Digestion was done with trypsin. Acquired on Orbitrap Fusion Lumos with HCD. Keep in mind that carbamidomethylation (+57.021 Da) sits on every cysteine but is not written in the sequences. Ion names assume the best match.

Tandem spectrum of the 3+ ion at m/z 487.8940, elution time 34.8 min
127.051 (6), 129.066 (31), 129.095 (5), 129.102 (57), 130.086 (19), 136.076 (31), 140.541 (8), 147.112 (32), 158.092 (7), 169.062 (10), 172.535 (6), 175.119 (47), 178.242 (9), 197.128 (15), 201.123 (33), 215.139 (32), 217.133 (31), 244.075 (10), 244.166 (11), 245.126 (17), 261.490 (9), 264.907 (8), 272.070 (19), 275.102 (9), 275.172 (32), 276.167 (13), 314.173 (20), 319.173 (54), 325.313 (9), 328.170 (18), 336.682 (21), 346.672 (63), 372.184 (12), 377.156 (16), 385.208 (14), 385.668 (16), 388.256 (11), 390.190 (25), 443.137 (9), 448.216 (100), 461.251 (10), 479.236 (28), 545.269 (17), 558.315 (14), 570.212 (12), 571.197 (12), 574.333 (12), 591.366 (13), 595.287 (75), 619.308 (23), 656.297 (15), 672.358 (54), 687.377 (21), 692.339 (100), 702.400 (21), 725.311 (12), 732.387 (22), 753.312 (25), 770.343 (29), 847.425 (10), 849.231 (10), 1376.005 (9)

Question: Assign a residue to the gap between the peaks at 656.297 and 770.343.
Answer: Measured gap 114.046 versus residue mass 114.043: a match to asparagine (N).

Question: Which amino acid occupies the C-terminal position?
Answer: R (arginine).

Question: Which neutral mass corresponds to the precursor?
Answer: The calculation (m/z − 1.00728) × 3 returns 1460.660 Da.

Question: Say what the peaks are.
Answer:
y1-NH3: 158.092
y1: 175.119
y2-NH3: 245.126
y3: 319.173
b6-H3PO4²⁺: 336.682
y6²⁺: 346.672
b6-NH3²⁺: 377.156
b7-H3PO4²⁺: 385.208
b6²⁺: 385.668
y4: 448.216
b5-H3PO4: 558.315
y5: 595.287
b5: 656.297
b6-H3PO4: 672.358
y6: 692.339
b6-NH3: 753.312
b6: 770.343

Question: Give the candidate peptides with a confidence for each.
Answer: KRS[Phospho]FGNPFEGSR
Chance of being right: 99%

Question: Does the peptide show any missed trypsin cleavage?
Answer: Yes; the enzyme missed 2, after K1 and R2.